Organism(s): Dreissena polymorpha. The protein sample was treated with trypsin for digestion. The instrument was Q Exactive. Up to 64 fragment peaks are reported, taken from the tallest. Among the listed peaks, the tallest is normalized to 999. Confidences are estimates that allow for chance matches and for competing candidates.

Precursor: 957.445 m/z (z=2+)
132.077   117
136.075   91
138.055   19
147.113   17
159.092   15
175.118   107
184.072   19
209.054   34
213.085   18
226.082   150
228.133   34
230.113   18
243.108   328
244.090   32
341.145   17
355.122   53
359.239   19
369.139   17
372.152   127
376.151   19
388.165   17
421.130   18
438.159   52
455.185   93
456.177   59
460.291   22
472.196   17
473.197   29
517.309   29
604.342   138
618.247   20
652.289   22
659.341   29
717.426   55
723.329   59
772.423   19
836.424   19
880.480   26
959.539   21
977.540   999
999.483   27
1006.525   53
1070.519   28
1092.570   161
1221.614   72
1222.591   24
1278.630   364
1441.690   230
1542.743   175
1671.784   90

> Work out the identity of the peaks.
Imm-Y 136.075
y1 175.118
internal DP 213.085
b2-NH3 226.082
b2 243.108
b3-NH3 355.122
y3 359.239
b3 372.152
internal DPY 376.151
b4-H2O 455.185
b4-NH3 456.177
y4 460.291
b4 473.197
y5 517.309
y6 604.342
b5-H2O 618.247
y7 717.426
y8 880.480
y9-H2O 959.539
y9 977.540
y10 1092.570
y11 1221.614
y12 1278.630
y13 1441.690
y14 1542.743
y15 1671.784

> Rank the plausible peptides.
NQETYGEDPYLSGTLAR
Conf.: firm, 99%

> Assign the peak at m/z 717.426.
Ion y7 is the peak at m/z 717.426: the last 7 residues (LSGTLAR), charge 1+.

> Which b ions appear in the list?
b2, b3 and b4.